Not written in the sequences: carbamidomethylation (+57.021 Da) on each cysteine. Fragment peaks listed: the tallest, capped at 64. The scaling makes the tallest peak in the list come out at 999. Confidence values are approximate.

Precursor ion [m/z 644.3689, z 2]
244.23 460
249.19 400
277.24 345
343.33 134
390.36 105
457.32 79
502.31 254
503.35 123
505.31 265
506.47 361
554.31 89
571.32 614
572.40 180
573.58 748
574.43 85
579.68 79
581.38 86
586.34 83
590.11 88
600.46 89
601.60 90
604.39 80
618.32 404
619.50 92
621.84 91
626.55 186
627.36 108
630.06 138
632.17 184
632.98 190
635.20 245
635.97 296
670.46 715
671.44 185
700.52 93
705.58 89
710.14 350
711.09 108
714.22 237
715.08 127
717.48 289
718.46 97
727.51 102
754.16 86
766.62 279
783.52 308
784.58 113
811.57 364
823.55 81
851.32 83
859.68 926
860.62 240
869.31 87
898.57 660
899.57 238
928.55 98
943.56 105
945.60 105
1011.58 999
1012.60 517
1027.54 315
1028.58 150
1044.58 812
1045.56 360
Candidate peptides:
1. YLLDLVNNVPK: confident, 99%
Modified residues: none
Formula: C60H98N14O17
Precursor mass error: -0.1 ppm
Explained intensity: 60%
Backbone bonds with an ion: 8 of 10
Precursor neutral mass: 1286.723 Da
Annotation:
1011.58,y9
1044.58,b9
670.46,y6
898.57,y8
571.32,y5
1012.60,y9 isotope
244.23,y2
618.32,b5
249.19,a2
506.47,y9++
1045.56,b9 isotope
277.24,b2
1027.54,b9-NH3
783.52,y7
717.48,b6
505.31,b4
899.57,y8 isotope
671.44,y6 isotope
572.40,y5 isotope
1028.58,b9-NH3 isotope
343.33,y3
784.58,y7 isotope
945.60,b8
390.36,b3
928.55,b8-NH3
718.46,b6 isotope
619.50,b5 isotope
600.46,b5-H2O
554.31,y5-NH3
457.32,y4

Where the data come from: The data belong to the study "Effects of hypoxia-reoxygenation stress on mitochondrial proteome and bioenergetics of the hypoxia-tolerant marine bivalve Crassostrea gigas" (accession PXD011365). The sample was taken from Magallana gigas. Sample conditions: material: gill mitochondria; extract: phosphoprotein-enriched mitochondrial proteins. Digestion: trypsin. Expect fragment mass errors of up to 0.5 m/z.